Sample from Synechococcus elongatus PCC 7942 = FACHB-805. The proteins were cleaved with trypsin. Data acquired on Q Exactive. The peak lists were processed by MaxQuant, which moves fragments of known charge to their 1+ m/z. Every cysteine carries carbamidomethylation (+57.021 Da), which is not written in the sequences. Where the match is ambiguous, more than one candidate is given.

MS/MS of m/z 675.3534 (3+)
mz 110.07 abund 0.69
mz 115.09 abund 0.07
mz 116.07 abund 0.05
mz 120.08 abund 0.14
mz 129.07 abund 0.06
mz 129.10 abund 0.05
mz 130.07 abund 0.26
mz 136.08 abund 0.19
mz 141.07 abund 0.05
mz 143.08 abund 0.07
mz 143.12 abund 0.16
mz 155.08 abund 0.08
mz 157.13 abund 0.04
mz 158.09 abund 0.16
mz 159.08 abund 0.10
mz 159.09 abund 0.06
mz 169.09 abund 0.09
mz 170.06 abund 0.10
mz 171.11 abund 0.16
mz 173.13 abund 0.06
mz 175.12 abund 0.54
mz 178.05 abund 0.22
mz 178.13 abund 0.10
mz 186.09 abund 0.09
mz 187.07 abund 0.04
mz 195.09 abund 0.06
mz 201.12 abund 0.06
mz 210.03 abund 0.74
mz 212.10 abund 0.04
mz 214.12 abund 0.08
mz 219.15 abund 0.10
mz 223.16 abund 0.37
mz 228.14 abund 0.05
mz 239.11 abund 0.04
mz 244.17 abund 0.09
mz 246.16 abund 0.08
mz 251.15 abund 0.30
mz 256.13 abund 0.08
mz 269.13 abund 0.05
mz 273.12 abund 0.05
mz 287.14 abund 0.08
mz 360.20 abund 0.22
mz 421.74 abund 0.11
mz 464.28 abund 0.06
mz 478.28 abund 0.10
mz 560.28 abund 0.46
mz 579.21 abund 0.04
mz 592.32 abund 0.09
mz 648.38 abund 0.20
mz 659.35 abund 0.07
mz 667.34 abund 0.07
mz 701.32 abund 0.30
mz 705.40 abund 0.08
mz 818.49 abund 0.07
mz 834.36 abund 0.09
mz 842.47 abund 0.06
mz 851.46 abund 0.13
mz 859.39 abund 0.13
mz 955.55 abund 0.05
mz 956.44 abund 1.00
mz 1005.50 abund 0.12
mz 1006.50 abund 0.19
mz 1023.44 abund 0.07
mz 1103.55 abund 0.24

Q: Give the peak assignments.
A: y_1+ at 175.12 | y_2+ at 246.16 | y_3+ at 360.20 | y_6+ at 701.32 | y_8+ at 859.39 | y_9+ at 956.44 | b_2+ at 251.15 | b_4+ at 478.28 | b_6+ at 648.38 | b_8+ at 842.47 | b_8++ at 421.74 | b_9+ at 955.55 | y_1-NH3+ at 158.09 | a_2+ at 223.16 | int. GT-H2O at 141.07 | int. LG-CO at 143.12 | int. PG at 155.08 | int. GT at 159.08 | int. LG at 171.11 | int. NA at 186.09 | int. GH at 195.09 | int. LN at 228.14 | int. PGT at 256.13 | imm(H) at 110.07

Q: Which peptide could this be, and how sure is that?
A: HILNLGHGILPGTPEDNAR, 90%

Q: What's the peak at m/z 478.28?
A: The peak at m/z 478.28 belongs to b_4+, i.e. the first 4 residues (HILN), charge 1+.